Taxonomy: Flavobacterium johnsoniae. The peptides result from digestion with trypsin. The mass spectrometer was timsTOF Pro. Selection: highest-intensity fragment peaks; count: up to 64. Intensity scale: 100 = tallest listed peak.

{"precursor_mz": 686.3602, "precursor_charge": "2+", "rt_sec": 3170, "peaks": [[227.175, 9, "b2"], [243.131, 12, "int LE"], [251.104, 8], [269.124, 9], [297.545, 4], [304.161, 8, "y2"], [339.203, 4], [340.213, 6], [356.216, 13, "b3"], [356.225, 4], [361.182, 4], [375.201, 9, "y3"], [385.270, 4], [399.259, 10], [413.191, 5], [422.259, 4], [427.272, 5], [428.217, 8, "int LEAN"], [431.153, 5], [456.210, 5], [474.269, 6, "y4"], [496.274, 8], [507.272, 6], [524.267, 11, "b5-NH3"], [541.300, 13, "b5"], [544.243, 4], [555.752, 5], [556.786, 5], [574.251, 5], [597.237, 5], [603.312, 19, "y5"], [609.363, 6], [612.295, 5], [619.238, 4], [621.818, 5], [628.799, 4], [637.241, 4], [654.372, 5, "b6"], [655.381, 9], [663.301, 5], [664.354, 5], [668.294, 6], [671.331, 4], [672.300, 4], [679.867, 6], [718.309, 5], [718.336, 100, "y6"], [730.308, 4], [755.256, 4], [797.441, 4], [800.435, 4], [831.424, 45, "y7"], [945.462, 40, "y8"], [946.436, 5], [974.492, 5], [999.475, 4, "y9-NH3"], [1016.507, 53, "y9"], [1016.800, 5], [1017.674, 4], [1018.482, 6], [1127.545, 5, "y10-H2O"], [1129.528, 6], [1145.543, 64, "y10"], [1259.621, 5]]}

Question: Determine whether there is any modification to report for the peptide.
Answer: Negative.

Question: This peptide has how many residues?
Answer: It has 12 residues.

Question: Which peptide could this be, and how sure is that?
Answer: ILEANIDEVAER
Posterior probability: 99%
Also possible: n/a

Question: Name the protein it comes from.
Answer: Starvation-inducible DNA-binding protein (SAMN05444388_10560, A0A1M5NMA3), residues 58 to 69.

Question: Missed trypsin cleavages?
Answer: None present.

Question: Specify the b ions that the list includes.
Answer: b2, b3, b5 and b6.

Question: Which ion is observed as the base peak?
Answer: For m/z 718.336, the assignment is y6: the last 6 residues (DEVAER), charge 1+.